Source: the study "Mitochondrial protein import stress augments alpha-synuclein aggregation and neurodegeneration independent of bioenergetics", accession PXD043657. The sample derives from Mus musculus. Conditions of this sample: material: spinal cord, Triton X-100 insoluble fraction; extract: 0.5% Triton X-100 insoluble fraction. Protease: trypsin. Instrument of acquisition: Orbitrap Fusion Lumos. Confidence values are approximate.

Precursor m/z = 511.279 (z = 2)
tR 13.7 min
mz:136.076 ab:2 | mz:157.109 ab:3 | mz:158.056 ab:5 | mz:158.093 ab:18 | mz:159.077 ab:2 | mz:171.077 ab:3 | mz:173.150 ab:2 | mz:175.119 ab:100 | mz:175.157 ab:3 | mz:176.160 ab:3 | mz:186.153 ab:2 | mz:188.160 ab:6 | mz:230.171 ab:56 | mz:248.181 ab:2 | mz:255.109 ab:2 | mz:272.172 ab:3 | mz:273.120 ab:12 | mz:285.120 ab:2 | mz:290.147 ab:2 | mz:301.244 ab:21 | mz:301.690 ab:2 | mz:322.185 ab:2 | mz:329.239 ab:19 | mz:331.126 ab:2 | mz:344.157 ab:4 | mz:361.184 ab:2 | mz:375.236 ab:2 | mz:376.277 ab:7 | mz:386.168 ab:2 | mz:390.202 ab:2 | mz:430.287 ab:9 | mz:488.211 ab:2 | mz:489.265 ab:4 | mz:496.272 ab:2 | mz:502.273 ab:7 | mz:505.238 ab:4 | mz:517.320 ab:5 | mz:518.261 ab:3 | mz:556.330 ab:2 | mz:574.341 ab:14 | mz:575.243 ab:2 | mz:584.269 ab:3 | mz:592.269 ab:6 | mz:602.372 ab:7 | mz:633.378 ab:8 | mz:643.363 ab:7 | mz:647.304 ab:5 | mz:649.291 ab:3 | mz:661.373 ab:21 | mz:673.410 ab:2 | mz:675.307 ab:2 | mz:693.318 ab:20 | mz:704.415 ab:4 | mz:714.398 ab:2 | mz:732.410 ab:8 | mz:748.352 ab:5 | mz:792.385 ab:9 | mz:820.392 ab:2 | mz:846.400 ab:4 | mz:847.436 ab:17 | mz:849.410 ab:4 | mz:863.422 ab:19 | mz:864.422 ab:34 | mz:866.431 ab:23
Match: [TMT6plex]-VTSGSADR - 0.99
Molecular formula: C38[13C]4H73N12[15N]O16
Theoretical neutral mass: 1020.5403 Da
Explained intensity: 68%
Bond coverage: 7 of 7
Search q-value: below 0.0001
Taxon: Mus musculus
Neutral mass: 1020.543 Da
Peak annotations:
175.12  y1
290.15  y2
361.18  y3
505.24  y5
592.27  y6
693.32  y7
329.24  b1
430.29  b2
517.32  b3
574.34  b4
661.37  b5
732.41  b6
847.44  b7
157.11  y1-H2O
158.09  y1-NH3
273.12  y2-NH3
344.16  y3-NH3
488.21  y5-NH3
575.24  y6-NH3
675.31  y7-H2O
556.33  b4-H2O
643.36  b5-H2O
714.40  b6-H2O
301.24  a1
633.38  a5
704.42  a6
502.27  precursor-H2O++
159.08  internal SA
331.13  internal GSAD
230.17  whole tag